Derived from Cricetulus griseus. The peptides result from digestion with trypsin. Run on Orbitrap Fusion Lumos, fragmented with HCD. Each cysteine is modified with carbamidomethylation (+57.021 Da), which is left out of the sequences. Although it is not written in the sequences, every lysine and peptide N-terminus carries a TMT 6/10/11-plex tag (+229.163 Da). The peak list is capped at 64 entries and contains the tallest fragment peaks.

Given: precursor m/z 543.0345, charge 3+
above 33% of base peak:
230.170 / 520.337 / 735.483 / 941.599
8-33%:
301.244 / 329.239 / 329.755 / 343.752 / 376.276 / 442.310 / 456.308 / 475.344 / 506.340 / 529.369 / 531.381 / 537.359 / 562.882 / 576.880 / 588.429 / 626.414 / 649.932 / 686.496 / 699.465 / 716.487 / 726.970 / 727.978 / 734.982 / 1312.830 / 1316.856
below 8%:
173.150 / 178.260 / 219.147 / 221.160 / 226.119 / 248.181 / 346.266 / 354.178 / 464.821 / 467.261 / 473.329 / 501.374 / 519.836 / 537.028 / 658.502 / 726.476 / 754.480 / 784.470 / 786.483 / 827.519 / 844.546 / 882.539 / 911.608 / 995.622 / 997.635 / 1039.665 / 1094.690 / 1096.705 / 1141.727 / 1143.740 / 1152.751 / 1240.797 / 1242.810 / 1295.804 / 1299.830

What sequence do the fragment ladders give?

The precursor sits at m/z 543.0345 with charge 3+, so the neutral mass is 1626.082 Da.

Series: y; read from: C-terminus; start: water plus a proton (19.018):
y1 376.276: +357.258 = K(+229.16)
y2 475.344: +99.068 = V
y3 588.429: +113.085 = L/I
y4 716.487: +128.058 = Q
y5 844.546: +128.059 = Q
y6 941.599: +97.053 = P
Last y -> MH+ (whole peptide): 685.49 = a mass that would fit K(+229.16) + V, after taking off the terminal +229.16

b series, N-terminal end first, starting from the mass of a proton (1.007):
b1 329.239: +328.232 = V with the terminal +229.16
b2 686.496: +357.257 = K(+229.16)
b4 911.608: +225.112 = a mass that would fit P + Q
b5 1039.665: +128.057 = Q
b6 1152.751: +113.086 = L/I
From the final b ion to the full peptide (MH+, water subtracted): 456.33 = a mass that would fit K(+229.16) + V

The spectrum is assigned to VKPQQLVK, calculated mass 1626.080 Da. Note that the steps do not separate L from I.

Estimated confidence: 99%
Fragment annotation: y1 (376.276); y2 (475.344); y3 (588.429); y4 (716.487); y5 (844.546); y6 (941.599); y7++ (649.932); b1 (329.239); b2 (686.496); b2++ (343.752); b4 (911.608); b4++ (456.308); b5 (1039.665); b5++ (520.337); b6 (1152.751); b6++ (576.880); b7++ (626.414); y4-NH3 (699.465); y5-NH3 (827.519); a1 (301.244); a2 (658.502); prec-H2O+++ (537.028); prec-NH3+++ (537.359); int(PQ) (226.119); int(PQQ) (354.178); int(PQQL) (467.261); intact tag (230.170)